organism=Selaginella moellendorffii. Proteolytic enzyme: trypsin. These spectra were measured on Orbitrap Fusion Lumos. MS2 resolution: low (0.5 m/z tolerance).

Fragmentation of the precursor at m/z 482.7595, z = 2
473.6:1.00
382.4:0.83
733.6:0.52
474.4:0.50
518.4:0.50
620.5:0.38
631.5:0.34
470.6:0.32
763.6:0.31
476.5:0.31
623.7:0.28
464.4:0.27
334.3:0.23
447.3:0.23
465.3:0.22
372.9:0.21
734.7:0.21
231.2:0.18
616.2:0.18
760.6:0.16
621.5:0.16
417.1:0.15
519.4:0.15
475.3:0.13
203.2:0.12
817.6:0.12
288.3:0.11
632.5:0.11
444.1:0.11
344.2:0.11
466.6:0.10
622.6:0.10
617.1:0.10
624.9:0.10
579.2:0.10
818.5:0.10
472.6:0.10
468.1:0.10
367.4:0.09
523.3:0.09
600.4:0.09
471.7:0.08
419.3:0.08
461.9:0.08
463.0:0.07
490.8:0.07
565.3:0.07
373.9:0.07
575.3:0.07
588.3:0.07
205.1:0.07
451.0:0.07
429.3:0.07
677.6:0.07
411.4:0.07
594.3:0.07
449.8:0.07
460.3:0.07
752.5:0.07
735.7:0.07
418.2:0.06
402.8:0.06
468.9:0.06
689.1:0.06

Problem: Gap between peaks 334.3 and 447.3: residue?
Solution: A gap of 113.0 fits leucine or isoleucine (L/I), residue mass 113.1.

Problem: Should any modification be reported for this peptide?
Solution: No, nothing to report.

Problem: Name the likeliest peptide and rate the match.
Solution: FGELTELR (99%)

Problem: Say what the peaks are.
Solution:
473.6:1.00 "prec-18^2"
382.4:0.83 "unknown"
733.6:0.52 "unknown"
474.4:0.50 "unknown"
518.4:0.50 "y(4)"
620.5:0.38 "unknown"
631.5:0.34 "y(5)"
470.6:0.32 "unknown"
763.6:0.31 "unknown"
476.5:0.31 "unknown"
623.7:0.28 "unknown"
464.4:0.27 "unknown"
334.3:0.23 "b(3)"
447.3:0.23 "b(4)"
465.3:0.22 "unknown"
372.9:0.21 "unknown"
734.7:0.21 "unknown"
231.2:0.18 "unknown"
616.2:0.18 "unknown"
760.6:0.16 "y(6)"
621.5:0.16 "unknown"
417.1:0.15 "unknown"
519.4:0.15 "y(4) 13C"
475.3:0.13 "unknown"
203.2:0.12 "unknown"
817.6:0.12 "y(7)"
288.3:0.11 "y(2)"
632.5:0.11 "y(5) 13C"
444.1:0.11 "unknown"
344.2:0.11 "unknown"
466.6:0.10 "unknown"
622.6:0.10 "unknown"
617.1:0.10 "unknown"
624.9:0.10 "unknown"
579.2:0.10 "unknown"
818.5:0.10 "unknown"
472.6:0.10 "unknown"
468.1:0.10 "unknown"
367.4:0.09 "unknown"
523.3:0.09 "unknown"
600.4:0.09 "unknown"
471.7:0.08 "unknown"
419.3:0.08 "a(4)"
461.9:0.08 "unknown"
463.0:0.07 "unknown"
490.8:0.07 "unknown"
565.3:0.07 "unknown"
373.9:0.07 "unknown"
575.3:0.07 "unknown"
588.3:0.07 "unknown"
205.1:0.07 "b(2)"
451.0:0.07 "unknown"
429.3:0.07 "b(4)-18"
677.6:0.07 "unknown"
411.4:0.07 "unknown"
594.3:0.07 "unknown"
449.8:0.07 "unknown"
460.3:0.07 "unknown"
752.5:0.07 "unknown"
735.7:0.07 "unknown"
418.2:0.06 "unknown"
402.8:0.06 "unknown"
468.9:0.06 "unknown"
689.1:0.06 "unknown"

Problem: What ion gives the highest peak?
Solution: mz=473.6; ion=prec-18^2; description=the whole peptide after loss of water

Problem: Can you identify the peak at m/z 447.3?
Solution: m/z 447.3 is identified as b(4), representing the first 4 residues (FGEL), charge 1+.

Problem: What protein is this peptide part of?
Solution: Protein kinase domain-containing protein (SELMODRAFT_105194, D8RZ54), residues 98 to 105 (other genes whose proteins hold it: 1).